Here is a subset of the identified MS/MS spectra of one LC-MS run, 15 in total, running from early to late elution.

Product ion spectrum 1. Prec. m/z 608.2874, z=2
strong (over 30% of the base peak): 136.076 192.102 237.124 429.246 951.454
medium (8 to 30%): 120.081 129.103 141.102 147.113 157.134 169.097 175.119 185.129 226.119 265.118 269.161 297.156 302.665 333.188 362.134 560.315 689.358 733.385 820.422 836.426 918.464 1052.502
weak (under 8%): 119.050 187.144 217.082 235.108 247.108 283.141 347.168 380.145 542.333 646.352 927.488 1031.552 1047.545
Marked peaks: {"175.119": "y1 +R", "333.188": "y3 +SA", "560.315": "y5 +NI", "689.358": "y6 +E", "836.426": "y7 +F", "951.454": "y8 +D", "1052.502": "y9 +T", "265.118": "b2 +YT", "380.145": "b3 +D", "429.246": "y4-NH3", "247.108": "b2-H2O", "362.134": "b3-H2O", "237.124": "a2", "217.082": "TD internal", "120.081": "imm. F", "136.076": "imm. Y"}
Potential peptides: {"YTDFENISAR": "almost certain, 99%"}
PTMs: none | Formula: C53H78N14O19 | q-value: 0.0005

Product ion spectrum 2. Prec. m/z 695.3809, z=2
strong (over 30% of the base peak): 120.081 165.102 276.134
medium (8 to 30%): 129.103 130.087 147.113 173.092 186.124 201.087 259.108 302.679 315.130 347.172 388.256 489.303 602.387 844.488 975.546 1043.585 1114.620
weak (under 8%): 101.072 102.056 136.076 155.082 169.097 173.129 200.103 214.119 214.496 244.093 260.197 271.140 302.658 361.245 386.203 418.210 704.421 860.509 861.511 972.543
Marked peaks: {"147.113": "y1 +K", "260.197": "y2 +L", "388.256": "y4 +GA", "489.303": "y5 +T", "602.387": "y6 +L", "844.488": "y8 +NQ", "972.543": "y9 +Q", "1043.585": "y10 +A", "1114.620": "y11 +A", "276.134": "b2 +FQ", "347.172": "b3 +A", "418.210": "b4 +A", "129.103": "y1-H2O", "130.087": "y1-NH3", "259.108": "b2-NH3", "200.103": "QA internal", "271.140": "QAA internal", "101.072": "imm. Q", "120.081": "imm. F"}
Potential peptides: {"FQAAQNQLTGALK": "almost certain, 99%"}
PTMs: none | Formula: C61H100N18O19 | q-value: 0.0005

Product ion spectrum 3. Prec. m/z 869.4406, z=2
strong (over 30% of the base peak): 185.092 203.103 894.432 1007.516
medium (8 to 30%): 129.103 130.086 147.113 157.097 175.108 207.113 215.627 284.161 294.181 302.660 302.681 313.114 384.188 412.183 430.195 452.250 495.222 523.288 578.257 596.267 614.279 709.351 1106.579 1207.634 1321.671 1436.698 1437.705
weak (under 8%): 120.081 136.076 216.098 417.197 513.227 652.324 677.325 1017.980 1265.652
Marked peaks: {"147.113": "y1 +K", "294.181": "y2 +F", "452.250": "y4 +GT", "523.288": "y5 +A", "652.324": "y6 +E", "709.351": "y7 +G", "894.432": "y9 +GQ", "1007.516": "y10 +L", "1106.579": "y11 +V", "1207.634": "y12 +T", "1321.671": "y14 +GG", "1436.698": "y15 +D", "203.103": "b2 +TT", "417.197": "b4 +VD", "129.103": "y1-H2O", "130.086": "y1-NH3", "185.092": "b2-H2O", "284.161": "b3-H2O", "513.227": "b6-H2O", "614.279": "b7-H2O", "175.108": "a2", "216.098": "GGT internal", "120.081": "imm. F", "1437.705": "y15 iso1"}
Potential peptides: {"TTVDGGTVLGQGEAGTFK": "almost certain, 99%"}
PTMs: none | Formula: C74H120N20O28 | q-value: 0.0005

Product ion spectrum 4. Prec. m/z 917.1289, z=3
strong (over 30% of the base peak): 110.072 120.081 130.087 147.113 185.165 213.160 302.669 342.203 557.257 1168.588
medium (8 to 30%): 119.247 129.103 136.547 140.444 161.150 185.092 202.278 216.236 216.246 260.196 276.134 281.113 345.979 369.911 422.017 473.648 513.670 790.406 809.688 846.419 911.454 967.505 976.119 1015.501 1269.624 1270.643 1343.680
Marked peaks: {"147.113": "y1 +K", "260.196": "y2 +I", "967.505": "y9", "1168.588": "y11 +NS", "1269.624": "y12 +T", "213.160": "b2 +VL", "342.203": "b3 +E", "1015.501": "b9", "1343.680": "b12 +LSQ", "129.103": "y1-H2O", "130.087": "y1-NH3", "185.165": "a2", "911.454": "precursor-NH3+++", "110.072": "imm. H", "120.081": "imm. F"}
Potential peptides: {"VLEVSTDRDLSQHTNSGEAFTTTIK": "highly likely, 90%"}
PTMs: none | Formula: C116H189N33O44 | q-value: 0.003

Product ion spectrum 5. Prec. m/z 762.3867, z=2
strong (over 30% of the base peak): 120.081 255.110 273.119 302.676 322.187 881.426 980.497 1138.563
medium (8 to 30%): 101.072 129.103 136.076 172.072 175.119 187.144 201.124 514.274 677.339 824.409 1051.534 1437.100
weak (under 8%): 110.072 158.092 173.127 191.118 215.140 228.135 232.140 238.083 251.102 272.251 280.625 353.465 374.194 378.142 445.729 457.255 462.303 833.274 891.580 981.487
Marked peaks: {"175.119": "y1 +R", "232.140": "y2 +G", "457.255": "y4 +PQ", "514.274": "y5 +G", "677.339": "y6 +Y", "824.409": "y7 +F", "881.426": "y8 +G", "980.497": "y9 +V", "1051.534": "y10 +A", "1138.563": "y11 +S", "172.072": "b2 +GN", "273.119": "b3 +T", "158.092": "y1-NH3", "255.110": "b3-H2O", "173.127": "IS-CO internal", "187.144": "TI-CO internal", "201.124": "IS internal", "215.140": "TI internal", "228.135": "AVG internal", "101.072": "imm. Q", "120.081": "imm. F", "136.076": "imm. Y"}
Potential peptides: {"GNTISAVGFYGPQGR": "almost certain, 99%"}
PTMs: none | Formula: C67H102N20O21 | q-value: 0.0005

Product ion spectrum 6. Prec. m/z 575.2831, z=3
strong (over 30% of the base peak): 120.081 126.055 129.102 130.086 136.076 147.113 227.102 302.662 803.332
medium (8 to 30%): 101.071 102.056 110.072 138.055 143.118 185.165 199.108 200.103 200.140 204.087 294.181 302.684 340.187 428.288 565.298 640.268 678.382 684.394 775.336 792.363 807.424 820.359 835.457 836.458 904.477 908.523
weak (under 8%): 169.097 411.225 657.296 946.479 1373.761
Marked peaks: {"147.113": "y1 +K", "294.181": "y2 +F", "565.298": "y5 +AEA", "678.382": "y6 +I", "807.424": "y7 +E", "904.477": "y8 +P", "200.103": "b2 +QA", "657.296": "b6", "820.359": "b7 +Y", "129.102": "y1-H2O", "130.086": "y1-NH3", "640.268": "b6-NH3", "803.332": "b7-NH3", "101.071": "a1", "792.363": "a7", "199.108": "PE-CO internal", "227.102": "PE internal", "340.187": "PEI internal", "411.225": "PEIA internal", "102.056": "imm. E", "120.081": "imm. F", "136.076": "imm. Y"}
Potential peptides: {"QADREGYPEIAEAFK": "almost certain, 99%"}
PTMs: none | Formula: C76H114N20O26 | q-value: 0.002

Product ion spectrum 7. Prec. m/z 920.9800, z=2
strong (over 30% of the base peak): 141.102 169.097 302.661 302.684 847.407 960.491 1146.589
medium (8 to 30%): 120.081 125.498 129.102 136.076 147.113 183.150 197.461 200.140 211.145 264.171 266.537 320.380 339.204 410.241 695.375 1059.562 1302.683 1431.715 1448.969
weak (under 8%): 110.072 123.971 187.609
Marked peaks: {"847.407": "y8", "960.491": "y9 +I", "1059.562": "y10 +V", "1146.589": "y11 +S", "1302.683": "y13 +GV", "1431.715": "y14 +E", "169.097": "b2 +AP", "339.204": "b4 +IG", "410.241": "b5 +A", "695.375": "b8 +EGV", "264.171": "b3-H2O", "141.102": "a2", "183.150": "PI-CO internal", "211.145": "PI internal", "120.081": "imm. F"}
Potential peptides: {"APIGAEGVSVIPFGNGAER": "highly likely, 90%"}
PTMs: none | Formula: C81H129N23O26 | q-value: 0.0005

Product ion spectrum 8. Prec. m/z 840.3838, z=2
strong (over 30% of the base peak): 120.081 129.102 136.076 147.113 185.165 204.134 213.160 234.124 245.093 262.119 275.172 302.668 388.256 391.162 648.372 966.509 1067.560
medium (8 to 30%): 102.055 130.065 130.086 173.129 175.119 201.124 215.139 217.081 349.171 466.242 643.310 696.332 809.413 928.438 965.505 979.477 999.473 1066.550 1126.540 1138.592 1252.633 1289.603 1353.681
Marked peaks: {"147.113": "y1 +K", "204.134": "y2 +G", "275.172": "y3 +A", "388.256": "y4 +L", "648.372": "y6 +PY", "979.477": "y9 +SED", "1126.540": "y10 +F", "1289.603": "y11 +Y", "262.119": "b2 +NF", "391.162": "b3 +E", "129.102": "y1-H2O", "130.086": "y1-NH3", "245.093": "b2-NH3", "234.124": "a2", "217.081": "SE internal", "102.055": "imm. E", "120.081": "imm. F", "136.076": "imm. Y"}
Potential peptides: {"NFEYFSEDPYLAGK": "almost certain, 99%"}
PTMs: none | Formula: C79H106N16O25 | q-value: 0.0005

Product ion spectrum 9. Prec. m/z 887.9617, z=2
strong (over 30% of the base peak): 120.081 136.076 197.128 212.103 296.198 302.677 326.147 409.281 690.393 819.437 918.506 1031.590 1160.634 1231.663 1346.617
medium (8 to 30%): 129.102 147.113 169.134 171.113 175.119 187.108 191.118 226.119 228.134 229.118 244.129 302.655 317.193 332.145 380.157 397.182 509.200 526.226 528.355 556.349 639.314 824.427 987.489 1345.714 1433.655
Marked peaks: {"175.119": "y1 +R", "317.193": "y3 +AA", "690.393": "y6 +PYI", "819.437": "y7 +E", "918.506": "y8 +V", "1031.590": "y9 +L", "1160.634": "y10 +E", "1231.663": "y11 +A", "1345.714": "y12 +N", "191.118": "a2", "212.103": "PN internal", "229.118": "VE internal", "326.147": "PNN internal", "397.182": "PNNA internal", "526.226": "PNNAE internal", "639.314": "PNNAEL internal", "120.081": "imm. F", "136.076": "imm. Y"}
Potential peptides: {"AFPNNAELVEPYIAAR": "almost certain, 99%"}
PTMs: none | Formula: C81H123N21O24 | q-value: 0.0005

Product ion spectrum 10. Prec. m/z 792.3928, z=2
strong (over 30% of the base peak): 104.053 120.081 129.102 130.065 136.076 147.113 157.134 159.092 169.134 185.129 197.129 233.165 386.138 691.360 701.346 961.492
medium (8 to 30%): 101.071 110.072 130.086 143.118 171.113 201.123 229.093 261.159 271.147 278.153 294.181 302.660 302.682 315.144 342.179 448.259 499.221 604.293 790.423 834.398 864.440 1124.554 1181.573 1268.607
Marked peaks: {"147.113": "y1 +K", "278.153": "y2 +M", "448.259": "y4 +GI", "691.360": "y6 +GW", "790.423": "y7 +V", "961.492": "y9 +GN", "1124.554": "y10 +Y", "1181.573": "y11 +G", "1268.607": "y12 +S", "185.129": "b2 +IA", "129.102": "y1-H2O", "130.086": "y1-NH3", "157.134": "a2", "143.118": "GI-CO internal", "171.113": "GI internal", "104.053": "imm. M", "136.076": "imm. Y", "159.092": "imm. W"}
Potential peptides: {"IAMSGYGNVGWGIMK": "almost certain, 99%"}
PTMs: none | Formula: C71H110N18O19S2 | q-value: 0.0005

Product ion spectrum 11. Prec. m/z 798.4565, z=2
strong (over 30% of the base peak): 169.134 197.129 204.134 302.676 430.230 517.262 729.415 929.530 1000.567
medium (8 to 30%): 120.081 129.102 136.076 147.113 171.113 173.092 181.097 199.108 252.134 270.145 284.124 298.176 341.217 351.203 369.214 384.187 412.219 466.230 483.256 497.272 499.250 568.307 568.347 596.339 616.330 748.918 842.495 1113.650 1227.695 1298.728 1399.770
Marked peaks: {"147.113": "y1 +K", "204.134": "y2 +G", "430.230": "y4 +PE", "517.262": "y5 +S", "616.330": "y6 +V", "729.415": "y7 +L", "842.495": "y8 +I", "929.530": "y9 +S", "1000.567": "y10 +A", "1113.650": "y11 +L", "1227.695": "y12 +N", "1298.728": "y13 +A", "1399.770": "y14 +T", "748.918": "y15++ +P", "197.129": "b2 +VP", "298.176": "b3 +T", "369.214": "b4 +A", "483.256": "b5 +N", "596.339": "b6 +L", "129.102": "y1-H2O", "412.219": "y4-H2O", "499.250": "y5-H2O", "351.203": "b4-H2O", "466.230": "b5-NH3", "169.134": "a2", "341.217": "a4", "568.347": "a6", "171.113": "PT-CO internal", "173.092": "TA internal", "181.097": "PT-H2O internal", "199.108": "PT internal", "252.134": "PTA-H2O internal", "270.145": "PTA internal", "284.124": "PEG internal", "384.187": "PTAN internal", "497.272": "PTANL internal", "568.307": "PTANLA internal"}
Potential peptides: {"VPTANLASILVSPEGK": "almost certain, 99%"}
PTMs: none | Formula: C71H122N18O23 | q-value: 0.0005

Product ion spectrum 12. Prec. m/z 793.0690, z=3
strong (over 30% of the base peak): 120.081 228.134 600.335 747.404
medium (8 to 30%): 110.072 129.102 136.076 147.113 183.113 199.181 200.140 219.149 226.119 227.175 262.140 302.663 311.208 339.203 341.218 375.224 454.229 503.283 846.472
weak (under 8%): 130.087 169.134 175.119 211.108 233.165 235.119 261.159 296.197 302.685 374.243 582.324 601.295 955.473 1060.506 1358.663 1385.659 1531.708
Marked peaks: {"147.113": "y1 +K", "262.140": "y2 +D", "375.224": "y3 +I", "503.283": "y5 +GA", "600.335": "y6 +P", "747.404": "y7 +F", "846.472": "y8 +V", "228.134": "b2 +IN", "341.218": "b3 +L", "1531.708": "b14", "129.102": "y1-H2O", "130.087": "y1-NH3", "582.324": "y6-H2O", "211.108": "b2-NH3", "200.140": "a2", "199.181": "LI-CO internal", "226.119": "PGA internal", "227.175": "LI internal", "339.203": "PGAI internal", "454.229": "PGAID internal", "110.072": "imm. H", "120.081": "imm. F", "136.076": "imm. Y"}
Potential peptides: {"INLIGEHTDYNGGFVFPGAIDK": "highly likely, 90%"}
PTMs: none | Formula: C109H161N27O33 | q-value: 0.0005

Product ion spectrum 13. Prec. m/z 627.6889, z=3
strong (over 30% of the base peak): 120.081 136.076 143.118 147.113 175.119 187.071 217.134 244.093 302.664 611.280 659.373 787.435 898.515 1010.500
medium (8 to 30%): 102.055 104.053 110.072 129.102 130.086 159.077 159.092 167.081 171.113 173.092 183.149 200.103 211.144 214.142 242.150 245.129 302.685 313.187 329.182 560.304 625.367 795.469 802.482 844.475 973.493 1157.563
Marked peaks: {"147.113": "y1 +K", "560.304": "y5", "659.373": "y6 +V", "787.435": "y8 +GA", "973.493": "y10 +GE", "171.113": "b2 +IG", "625.367": "b7", "795.469": "b9 +LG", "129.102": "y1-H2O", "130.086": "y1-NH3", "143.118": "a2", "242.150": "GIA internal", "244.093": "GEG internal", "313.187": "QAL internal", "102.055": "imm. E"}
Potential peptides: {"IGIAAQALGLGEGAVNEAVK": "highly likely, 90%"}
PTMs: none | Formula: C82H141N23O27 | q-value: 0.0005

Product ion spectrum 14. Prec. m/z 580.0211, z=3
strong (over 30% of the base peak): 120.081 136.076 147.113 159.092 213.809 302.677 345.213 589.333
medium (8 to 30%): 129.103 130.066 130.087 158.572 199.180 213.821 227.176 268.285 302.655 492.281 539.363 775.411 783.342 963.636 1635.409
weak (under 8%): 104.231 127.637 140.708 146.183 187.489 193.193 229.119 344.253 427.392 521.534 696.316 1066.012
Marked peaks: {"147.113": "y1 +K", "345.213": "y3 +PT", "492.281": "y4 +F", "589.333": "y5 +P", "775.411": "y6 +W", "539.363": "b5", "963.636": "b9", "130.087": "y1-NH3", "129.103": "a2", "199.180": "IL-CO internal", "227.176": "IL internal", "120.081": "imm. F", "159.092": "imm. W"}
Potential peptides: {"VGILRPITLWPFPTK": "highly likely, 90%"}
PTMs: none | Formula: C86H136N20O18 | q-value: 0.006

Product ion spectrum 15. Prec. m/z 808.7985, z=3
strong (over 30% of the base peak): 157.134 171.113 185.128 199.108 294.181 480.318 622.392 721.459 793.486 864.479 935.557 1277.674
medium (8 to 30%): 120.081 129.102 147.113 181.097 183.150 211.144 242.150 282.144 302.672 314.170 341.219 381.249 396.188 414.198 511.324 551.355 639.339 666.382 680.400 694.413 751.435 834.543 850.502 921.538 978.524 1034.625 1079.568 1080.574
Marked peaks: {"147.113": "y1 +K", "294.181": "y2 +F", "666.382": "y6", "864.479": "y8 +PT", "978.524": "y9 +N", "1079.568": "y10 +T", "1277.674": "y12 +PT", "639.339": "y12++", "185.128": "b2 +IA", "314.170": "b3 +E", "680.400": "b7", "793.486": "b8 +I", "935.557": "b10 +AA", "129.102": "y1-H2O", "157.134": "a2", "171.113": "IG internal", "181.097": "PT-H2O internal", "183.150": "PI-CO internal", "199.108": "PT internal", "211.144": "PI internal", "341.219": "GVIA internal", "381.249": "AIVP internal", "414.198": "PTTN internal", "480.318": "PIGVI internal", "551.355": "PIGVIA internal", "120.081": "imm. F", "1080.574": "y10 iso1"}
Potential peptides: {"IAEPIGVIAAIVPTTNPTSTAIFK": "almost certain, 98%"}
PTMs: none | Formula: C112H186N26O33 | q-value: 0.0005

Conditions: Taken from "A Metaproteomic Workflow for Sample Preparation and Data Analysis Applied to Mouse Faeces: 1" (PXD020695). Methodological study of metaproteomics on mouse faeces, assessing sample preparation (with or without low speed centrifugation to remove debris) and data analysis strategies such as metagenome-derived versus single-organism databases and one- versus two-step searches. Metaproteome results are compared with metagenome taxonomy and function. Sample details: organism: mouse gut metagenome; material: faeces. Protease for the digest: trypsin. Note that the data were acquired on Q Exactive HF with HCD fragmentation.